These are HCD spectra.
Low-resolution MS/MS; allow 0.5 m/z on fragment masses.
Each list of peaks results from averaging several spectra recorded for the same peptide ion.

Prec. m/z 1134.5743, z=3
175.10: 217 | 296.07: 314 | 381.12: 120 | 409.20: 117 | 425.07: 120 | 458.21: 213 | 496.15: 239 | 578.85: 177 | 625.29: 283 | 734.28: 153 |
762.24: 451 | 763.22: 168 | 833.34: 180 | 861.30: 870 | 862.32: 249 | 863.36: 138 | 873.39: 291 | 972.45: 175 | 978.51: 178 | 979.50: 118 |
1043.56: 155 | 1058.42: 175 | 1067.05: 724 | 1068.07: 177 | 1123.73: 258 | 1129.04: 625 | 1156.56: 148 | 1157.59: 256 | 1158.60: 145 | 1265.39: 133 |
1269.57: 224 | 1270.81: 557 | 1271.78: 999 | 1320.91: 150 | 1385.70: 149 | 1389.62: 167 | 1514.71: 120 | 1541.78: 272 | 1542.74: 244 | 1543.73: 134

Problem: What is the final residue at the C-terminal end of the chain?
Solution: R (arginine).

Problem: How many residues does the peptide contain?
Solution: Number of residues: 32.

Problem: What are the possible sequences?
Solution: ASEHAEHVPVVIPIAAEHEDLNAVGNEDALVR
Estimated confidence: very high, 99%

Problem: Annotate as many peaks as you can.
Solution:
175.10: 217 y1 | 296.07: 314 ? | 381.12: 120 ? | 409.20: 117 y7^2 | 425.07: 120 b4 | 458.21: 213 y4 | 496.15: 239 b5 | 578.85: 177 b11^2 | 625.29: 283 b6 | 734.28: 153 a7 |
762.24: 451 b7 | 763.22: 168 b7 isotope | 833.34: 180 a8 | 861.30: 870 b8 | 862.32: 249 b8 isotope | 863.36: 138 ? | 873.39: 291 y8 | 972.45: 175 y9 | 978.51: 178 ? | 979.50: 118 ? |
1043.56: 155 y10 | 1058.42: 175 ? | 1067.05: 724 y20^2 | 1068.07: 177 ? | 1123.73: 258 y21^2 | 1129.04: 625 ? | 1156.56: 148 b11 | 1157.59: 256 y11 | 1158.60: 145 y11 isotope | 1265.39: 133 b24^2 |
1269.57: 224 b12 | 1270.81: 557 y12 or y24^2 | 1271.78: 999 ? | 1320.91: 150 y25^2 | 1385.70: 149 y13 | 1389.62: 167 y26^2 | 1514.71: 120 y14 | 1541.78: 272 ? | 1542.74: 244 ? | 1543.73: 134 ?

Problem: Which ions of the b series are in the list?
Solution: b4, b5, b6, b7, b8, b11, b12 and b24.